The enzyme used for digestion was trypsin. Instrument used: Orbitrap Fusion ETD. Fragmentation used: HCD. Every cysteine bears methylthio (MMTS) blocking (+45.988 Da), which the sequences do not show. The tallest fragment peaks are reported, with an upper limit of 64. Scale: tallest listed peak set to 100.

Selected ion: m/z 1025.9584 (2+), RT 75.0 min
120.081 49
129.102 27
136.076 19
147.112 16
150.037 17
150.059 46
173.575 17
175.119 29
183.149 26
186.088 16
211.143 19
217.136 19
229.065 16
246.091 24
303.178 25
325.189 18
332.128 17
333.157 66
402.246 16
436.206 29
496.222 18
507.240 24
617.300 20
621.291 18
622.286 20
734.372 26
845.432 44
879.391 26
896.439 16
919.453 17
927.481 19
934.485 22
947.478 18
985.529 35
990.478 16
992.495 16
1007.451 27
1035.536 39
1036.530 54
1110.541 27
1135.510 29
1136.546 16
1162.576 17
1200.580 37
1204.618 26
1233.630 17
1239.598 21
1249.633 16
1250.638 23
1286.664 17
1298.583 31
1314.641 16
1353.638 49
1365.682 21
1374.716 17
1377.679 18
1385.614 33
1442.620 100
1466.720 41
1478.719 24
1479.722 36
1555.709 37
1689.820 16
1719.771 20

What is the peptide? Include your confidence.
1. NAFYIGSYQQCINEAQR: confident

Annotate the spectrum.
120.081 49 Imm-F
129.102 27 ?
136.076 19 Imm-Y
147.112 16 ?
150.037 17 ?
150.059 46 ?
173.575 17 ?
175.119 29 y1
183.149 26 ?
186.088 16 b2
211.143 19 ?
217.136 19 ?
229.065 16 ?
246.091 24 ?
303.178 25 y2
325.189 18 ?
332.128 17 ?
333.157 66 b3
402.246 16 ?
436.206 29 ?
496.222 18 b4
507.240 24 ?
617.300 20 y5
621.291 18 ?
622.286 20 ?
734.372 26 ?
845.432 44 ?
879.391 26 y7
896.439 16 ?
919.453 17 ?
927.481 19 ?
934.485 22 ?
947.478 18 ?
985.529 35 ?
990.478 16 ?
992.495 16 ?
1007.451 27 y8
1035.536 39 ?
1036.530 54 ?
1110.541 27 ?
1135.510 29 y9
1136.546 16 ?
1162.576 17 ?
1200.580 37 ?
1204.618 26 ?
1233.630 17 ?
1239.598 21 ?
1249.633 16 ?
1250.638 23 ?
1286.664 17 ?
1298.583 31 y10
1314.641 16 ?
1353.638 49 ?
1365.682 21 ?
1374.716 17 ?
1377.679 18 ?
1385.614 33 y11
1442.620 100 y12
1466.720 41 ?
1478.719 24 ?
1479.722 36 ?
1555.709 37 y13
1689.820 16 ?
1719.771 20 ?
Probable second peptide in the scan: ENENVINEYSSILEDQR, charge 2, m/z 1026.48; its peaks: y8 947.48, y9 1110.54, y10 1239.60, y11 1353.64, y12 1466.72